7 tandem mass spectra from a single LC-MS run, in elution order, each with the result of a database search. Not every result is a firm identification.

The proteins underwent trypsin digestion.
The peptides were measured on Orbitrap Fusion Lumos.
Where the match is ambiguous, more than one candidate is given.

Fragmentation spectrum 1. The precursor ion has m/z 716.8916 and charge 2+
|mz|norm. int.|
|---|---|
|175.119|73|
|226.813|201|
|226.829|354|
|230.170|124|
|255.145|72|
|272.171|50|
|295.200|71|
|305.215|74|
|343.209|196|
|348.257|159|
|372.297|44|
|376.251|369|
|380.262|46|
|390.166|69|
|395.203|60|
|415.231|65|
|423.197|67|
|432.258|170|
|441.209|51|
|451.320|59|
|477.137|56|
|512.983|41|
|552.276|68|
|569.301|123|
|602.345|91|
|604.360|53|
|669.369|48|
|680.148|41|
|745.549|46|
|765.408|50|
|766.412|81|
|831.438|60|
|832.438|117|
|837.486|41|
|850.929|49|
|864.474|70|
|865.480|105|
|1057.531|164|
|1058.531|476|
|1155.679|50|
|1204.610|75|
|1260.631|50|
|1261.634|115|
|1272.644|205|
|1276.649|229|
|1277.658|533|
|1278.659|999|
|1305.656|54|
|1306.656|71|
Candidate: [+304.2071]-APEYVPEAPR (confidence 99%)
Mods: a TMTpro tag on the N-terminus
Calculated monoisotopic mass: 1431.7683 Da
Error: +0.3 ppm
Bond coverage: 7 of 9
Peaks accounted for: y1 175.12, y2-NH3 255.15, y2 272.17, tag ion 305.22, y3 343.21, a1 348.26, b1 376.25, internal-PEY 390.17, y5-NH3 552.28, y5 569.30, b3 602.35, b4 765.41, y7 831.44, b5 864.47, y9 1057.53

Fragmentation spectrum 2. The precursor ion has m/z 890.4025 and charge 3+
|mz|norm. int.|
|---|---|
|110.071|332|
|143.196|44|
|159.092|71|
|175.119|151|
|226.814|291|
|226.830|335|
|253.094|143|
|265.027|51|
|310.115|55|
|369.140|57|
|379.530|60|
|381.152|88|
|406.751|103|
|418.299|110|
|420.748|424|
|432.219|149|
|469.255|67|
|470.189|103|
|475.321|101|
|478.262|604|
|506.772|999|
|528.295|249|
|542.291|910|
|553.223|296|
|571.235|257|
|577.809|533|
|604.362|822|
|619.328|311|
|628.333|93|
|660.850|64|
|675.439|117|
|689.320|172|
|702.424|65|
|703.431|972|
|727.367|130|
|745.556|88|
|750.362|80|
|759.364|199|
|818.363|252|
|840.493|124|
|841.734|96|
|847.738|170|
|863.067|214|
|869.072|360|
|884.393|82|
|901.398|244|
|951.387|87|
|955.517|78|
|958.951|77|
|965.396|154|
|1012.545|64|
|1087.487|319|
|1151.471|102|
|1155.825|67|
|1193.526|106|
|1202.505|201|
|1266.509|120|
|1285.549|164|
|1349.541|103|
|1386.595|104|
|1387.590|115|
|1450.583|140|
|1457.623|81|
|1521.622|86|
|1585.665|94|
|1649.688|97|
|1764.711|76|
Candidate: [+304.2071]-IGEVHDGDATMDWM[+15.9949]VQEQER picked at isotope +3 (confidence 40%) or [+304.2071]-IGEVHDGDATM[+15.9949]DWMVQEQER picked at isotope +3 (confidence 35%) or [+304.2071]-IGEVHDGDATMDW[+15.9949]MVQEQER picked at isotope +3 (confidence 5%) or [+304.2071]-IGEVHDGDATM[+15.9949]DWMVQ[+0.9840]EQER picked at isotope +2 (confidence 5%)
Protein: Elongation factor G 1 (fusA1, Q6MJ13)
Peaks accounted for for the leading candidate: imm. H 110.07, imm. W 159.09, y1 175.12, internal-HD 253.09, internal-HDG 310.12, b1 418.30, b5²⁺ 420.75, y3 432.22, b6-H2O²⁺ 469.26, b2 475.32, b6²⁺ 478.26, b7²⁺ 506.77, b3 604.36, a4 675.44, y5 689.32, b4 703.43, b5 840.49, b6 955.52, b7 1012.55

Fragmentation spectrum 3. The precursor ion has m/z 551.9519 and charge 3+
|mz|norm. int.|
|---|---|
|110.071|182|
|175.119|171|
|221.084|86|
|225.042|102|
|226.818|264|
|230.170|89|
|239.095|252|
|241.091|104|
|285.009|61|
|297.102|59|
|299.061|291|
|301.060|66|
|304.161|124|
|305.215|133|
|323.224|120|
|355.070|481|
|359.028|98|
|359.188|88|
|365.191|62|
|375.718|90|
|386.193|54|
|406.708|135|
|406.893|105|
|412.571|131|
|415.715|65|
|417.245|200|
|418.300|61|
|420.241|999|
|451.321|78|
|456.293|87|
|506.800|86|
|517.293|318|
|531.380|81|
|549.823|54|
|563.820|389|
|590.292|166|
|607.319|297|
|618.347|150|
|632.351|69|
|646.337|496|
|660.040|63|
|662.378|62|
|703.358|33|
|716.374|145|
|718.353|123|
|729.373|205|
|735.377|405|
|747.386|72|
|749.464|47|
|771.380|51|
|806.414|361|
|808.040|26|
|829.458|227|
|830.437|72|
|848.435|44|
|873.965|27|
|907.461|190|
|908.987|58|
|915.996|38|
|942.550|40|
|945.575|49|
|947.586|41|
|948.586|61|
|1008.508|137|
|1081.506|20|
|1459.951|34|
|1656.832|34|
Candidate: [+304.2071]-DPETTAQW[+3.9949]IER (confidence 90%)
Mods: a TMTpro tag on the N-terminus and oxidation to kynurenine on W8
Calculated monoisotopic mass: 1652.8331 Da
Error: +0.5 ppm
Bond coverage: 10 of 10
Peaks accounted for: y1 175.12, y2 304.16, tag ion 305.22, y5-H2O²⁺ 359.19, y3 417.25, b1 420.24, b2 517.29, y4-NH3 590.29, y4 607.32, b3 646.34, y5-NH3 718.35, b4-H2O 729.37, y5 735.38, b4 747.39, y6 806.41, b5 848.44, y7 907.46, y8 1008.51

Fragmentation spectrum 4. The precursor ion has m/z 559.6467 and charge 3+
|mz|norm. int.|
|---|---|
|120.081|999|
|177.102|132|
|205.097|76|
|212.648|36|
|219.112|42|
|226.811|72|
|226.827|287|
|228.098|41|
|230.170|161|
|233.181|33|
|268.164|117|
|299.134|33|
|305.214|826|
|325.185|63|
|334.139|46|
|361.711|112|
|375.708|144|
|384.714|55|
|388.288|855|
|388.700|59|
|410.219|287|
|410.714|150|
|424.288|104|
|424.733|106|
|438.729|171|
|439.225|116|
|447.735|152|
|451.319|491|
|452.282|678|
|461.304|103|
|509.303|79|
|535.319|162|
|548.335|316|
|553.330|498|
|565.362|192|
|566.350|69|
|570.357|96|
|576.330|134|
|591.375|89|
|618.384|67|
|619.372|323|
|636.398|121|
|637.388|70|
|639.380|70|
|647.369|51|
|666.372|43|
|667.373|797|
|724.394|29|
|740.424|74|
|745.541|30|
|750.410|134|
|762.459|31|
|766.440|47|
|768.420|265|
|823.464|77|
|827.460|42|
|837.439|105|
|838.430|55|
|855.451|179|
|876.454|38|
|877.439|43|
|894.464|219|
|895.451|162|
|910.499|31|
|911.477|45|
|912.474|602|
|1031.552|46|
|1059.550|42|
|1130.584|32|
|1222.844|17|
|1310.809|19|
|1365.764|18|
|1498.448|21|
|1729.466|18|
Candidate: no peptide assigned

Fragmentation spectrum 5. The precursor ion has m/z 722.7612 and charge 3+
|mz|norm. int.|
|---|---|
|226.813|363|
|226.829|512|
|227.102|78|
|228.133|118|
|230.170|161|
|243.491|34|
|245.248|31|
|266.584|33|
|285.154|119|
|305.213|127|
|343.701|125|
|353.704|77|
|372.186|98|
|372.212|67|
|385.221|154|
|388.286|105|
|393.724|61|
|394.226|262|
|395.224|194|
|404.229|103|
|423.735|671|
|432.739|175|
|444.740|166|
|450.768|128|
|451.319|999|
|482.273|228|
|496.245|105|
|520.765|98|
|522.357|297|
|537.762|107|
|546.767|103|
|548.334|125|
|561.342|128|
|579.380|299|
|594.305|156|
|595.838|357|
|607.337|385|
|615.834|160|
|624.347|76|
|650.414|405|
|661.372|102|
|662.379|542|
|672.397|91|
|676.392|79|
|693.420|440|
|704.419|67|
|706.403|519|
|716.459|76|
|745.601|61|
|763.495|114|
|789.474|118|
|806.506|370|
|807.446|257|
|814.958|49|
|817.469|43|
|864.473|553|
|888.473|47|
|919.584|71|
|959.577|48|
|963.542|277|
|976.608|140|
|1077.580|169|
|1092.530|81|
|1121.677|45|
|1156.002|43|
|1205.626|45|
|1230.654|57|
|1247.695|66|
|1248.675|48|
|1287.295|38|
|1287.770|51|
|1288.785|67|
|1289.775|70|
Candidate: [+304.2071]-SSGAVTGVNLGILNQK[+304.2071] (confidence 99%)
Mods: a TMTpro tag on the N-terminus and a TMTpro tag on K16
Calculated monoisotopic mass: 2165.2665 Da
Error: -2.2 ppm
Bond coverage: 12 of 15
Peaks accounted for: internal-GAV 228.13, internal-NLG 285.15, tag ion 305.21, internal-TGVN 372.19, y1 451.32, y2 579.38, b4 607.34, y3-NH3 676.39, y3 693.42, b5 706.40, y4-NH3 789.47, y4 806.51, b6 807.45, b7 864.47, y5 919.58, y6-NH3 959.58, b8 963.54, y6 976.61, b9 1077.58, b11-NH3 1230.65, b11 1247.70

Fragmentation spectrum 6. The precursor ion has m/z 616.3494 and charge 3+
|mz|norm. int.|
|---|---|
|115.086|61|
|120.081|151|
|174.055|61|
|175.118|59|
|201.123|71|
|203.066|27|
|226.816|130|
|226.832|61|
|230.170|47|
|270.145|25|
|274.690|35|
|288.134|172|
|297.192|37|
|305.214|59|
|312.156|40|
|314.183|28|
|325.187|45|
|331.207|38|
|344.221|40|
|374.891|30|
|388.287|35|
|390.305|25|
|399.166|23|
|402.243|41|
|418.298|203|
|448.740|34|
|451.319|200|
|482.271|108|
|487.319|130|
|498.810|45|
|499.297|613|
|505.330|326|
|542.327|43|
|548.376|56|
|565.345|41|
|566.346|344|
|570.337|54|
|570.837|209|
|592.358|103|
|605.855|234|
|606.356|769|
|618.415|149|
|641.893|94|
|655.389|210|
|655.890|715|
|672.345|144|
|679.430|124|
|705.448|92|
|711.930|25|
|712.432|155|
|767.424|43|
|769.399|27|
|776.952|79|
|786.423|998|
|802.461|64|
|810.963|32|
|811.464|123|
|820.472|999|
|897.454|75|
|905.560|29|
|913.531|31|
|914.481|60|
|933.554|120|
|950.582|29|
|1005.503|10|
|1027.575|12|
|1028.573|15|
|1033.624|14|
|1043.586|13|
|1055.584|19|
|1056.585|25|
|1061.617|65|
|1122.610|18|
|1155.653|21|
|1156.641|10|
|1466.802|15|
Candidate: [+304.2071]-LSLSDLQPW[+3.9949]PAGVR (confidence 90%)
Mods: a TMTpro tag on the N-terminus and oxidation to kynurenine on W9
Calculated monoisotopic mass: 1846.0273 Da
Error: -0.5 ppm
Bond coverage: 11 of 13
Peaks accounted for: y1 175.12, internal-SL 201.12, internal-SD 203.07, internal-PW[+3.9949] 288.13, tag ion 305.21, y3-NH3 314.18, internal-PAGV 325.19, y3 331.21, a1 390.31, y4 402.24, b1 418.30, y5-NH3 482.27, b2-H2O 487.32, y5 499.30, b2 505.33, b3 618.42, y6-NH3 672.35, b4 705.45, y7-NH3 769.40, y7 786.42, b5-H2O 802.46, b5 820.47, y8-NH3 897.45, a6 905.56, y8 914.48, b6 933.55, y9 1027.58, y9 M+1 1028.57, a7 1033.62, b7 1061.62

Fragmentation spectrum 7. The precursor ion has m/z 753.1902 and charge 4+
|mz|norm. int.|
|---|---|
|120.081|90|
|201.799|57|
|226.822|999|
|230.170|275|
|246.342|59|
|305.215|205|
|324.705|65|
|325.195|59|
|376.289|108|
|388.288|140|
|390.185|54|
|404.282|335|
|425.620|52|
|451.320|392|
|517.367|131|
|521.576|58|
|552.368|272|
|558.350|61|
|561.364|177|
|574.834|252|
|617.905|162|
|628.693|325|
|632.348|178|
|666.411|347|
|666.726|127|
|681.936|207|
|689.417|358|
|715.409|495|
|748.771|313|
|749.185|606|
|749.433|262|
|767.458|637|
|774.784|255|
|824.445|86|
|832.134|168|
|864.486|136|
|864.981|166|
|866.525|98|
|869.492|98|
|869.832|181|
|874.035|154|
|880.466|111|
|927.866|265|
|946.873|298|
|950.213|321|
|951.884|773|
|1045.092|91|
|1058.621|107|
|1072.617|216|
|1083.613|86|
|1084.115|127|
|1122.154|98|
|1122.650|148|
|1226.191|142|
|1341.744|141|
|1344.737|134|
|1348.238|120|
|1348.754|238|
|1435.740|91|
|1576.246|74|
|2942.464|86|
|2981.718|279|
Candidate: [+304.2071]-VLGDK[+304.2071]IQLVGDDLFVTNTK[+304.2071] + a sodium ion in place of a proton (+21.982 Da) (site open) (confidence 90%)
Peaks accounted for: imm. F 120.08, tag ion 305.22, y3-H2O²⁺ 324.71, y3-NH3²⁺ 325.20, a1 376.29, b1 404.28, y1 451.32, b2 517.37, y2 552.37, b5²⁺ 561.36, b6²⁺ 617.91, y8²⁺ 632.35, y3 666.41, b7²⁺ 681.94, b4 689.42, y4 767.46, y12²⁺ 824.45, y5 866.53, y18³⁺ 869.49, y18³⁺ M+1 869.83, b11²⁺ 874.04, b14²⁺ 1072.62, b15²⁺ 1122.15, b15²⁺ M+1 1122.65, y10 1435.74